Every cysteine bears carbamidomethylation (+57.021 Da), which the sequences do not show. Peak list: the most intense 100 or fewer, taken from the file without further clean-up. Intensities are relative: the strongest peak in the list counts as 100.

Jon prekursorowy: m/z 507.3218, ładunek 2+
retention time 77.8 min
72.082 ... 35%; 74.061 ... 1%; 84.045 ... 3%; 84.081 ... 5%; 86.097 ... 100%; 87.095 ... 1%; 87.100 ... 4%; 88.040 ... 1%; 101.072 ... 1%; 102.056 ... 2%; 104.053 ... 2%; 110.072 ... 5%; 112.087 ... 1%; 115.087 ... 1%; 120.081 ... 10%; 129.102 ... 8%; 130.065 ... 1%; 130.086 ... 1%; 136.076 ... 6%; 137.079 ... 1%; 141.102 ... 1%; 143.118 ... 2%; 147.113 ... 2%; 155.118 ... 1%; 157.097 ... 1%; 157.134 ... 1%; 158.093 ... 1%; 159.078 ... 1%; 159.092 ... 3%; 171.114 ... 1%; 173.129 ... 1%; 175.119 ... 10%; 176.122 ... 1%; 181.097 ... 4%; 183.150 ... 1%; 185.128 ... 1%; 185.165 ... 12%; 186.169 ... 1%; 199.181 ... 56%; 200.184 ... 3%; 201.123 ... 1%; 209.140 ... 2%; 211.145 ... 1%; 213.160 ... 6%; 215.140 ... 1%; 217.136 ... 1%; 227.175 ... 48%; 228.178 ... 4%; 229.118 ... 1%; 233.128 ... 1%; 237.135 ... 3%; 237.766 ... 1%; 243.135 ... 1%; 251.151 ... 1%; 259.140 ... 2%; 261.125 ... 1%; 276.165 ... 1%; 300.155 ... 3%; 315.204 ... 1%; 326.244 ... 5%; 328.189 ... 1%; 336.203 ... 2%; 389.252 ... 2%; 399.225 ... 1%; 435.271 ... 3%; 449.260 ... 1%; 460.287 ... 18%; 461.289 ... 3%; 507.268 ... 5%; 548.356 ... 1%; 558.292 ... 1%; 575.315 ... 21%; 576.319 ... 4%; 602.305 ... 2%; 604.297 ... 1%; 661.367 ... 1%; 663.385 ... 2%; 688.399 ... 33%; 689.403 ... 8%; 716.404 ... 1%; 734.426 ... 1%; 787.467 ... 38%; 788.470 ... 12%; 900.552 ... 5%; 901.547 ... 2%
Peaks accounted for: y1 +R = 175.119; y2 +T = 276.165; y3 +L = 389.252; y4 +A = 460.287; y5 +D = 575.315; y6 +L = 688.399; y7 +V = 787.467; y8 +L = 900.552; b2 +LL = 227.175; b3 +V = 326.244; y1-NH3 = 158.093; y2-NH3 = 259.140; y5-NH3 = 558.292; a2 = 199.181; int(AL-CO) = 157.134; int(AL) = 185.128; int(LV-CO) = 185.165; int(LD-CO) = 201.123; int(LV) = 213.160; int(LT) = 215.140; int(LD) = 229.118; int(LDA) = 300.155; int(VLD) = 328.189; int(VLDA) = 399.225; imm(V) = 72.082; imm(T) = 74.061; imm(L/I) = 86.097; imm(D) = 88.040; imm(R-NH3) = 112.087; imm(L/I) 13C = 87.100; y1 13C = 176.122; int(LV-CO) 13C = 186.169; a2 13C = 200.184; b2 13C = 228.178; y4 13C = 461.289; y5 13C = 576.319; y6 13C = 689.403; y7 13C = 788.470; y8 13C = 901.547
Best hit: LLVLDALTR
Posterior probability: 99%
Monoisotopic mass: 1012.6281 Da; Error: +1.0 ppm; Intensity explained: 83%; Backbone bonds with an ion: 8 of 8; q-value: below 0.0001; Protein: PBS lyase HEAT-like repeat protein (MXAN_3838, Q1D5Q3); Location: 564-572; Stretches of unproven order: none

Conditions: Species: Myxococcus xanthus DK 1622. The sample: strain: DK1622 derivative. The proteins had been digested by trypsin. Measurements were performed with Q Exactive as the instrument.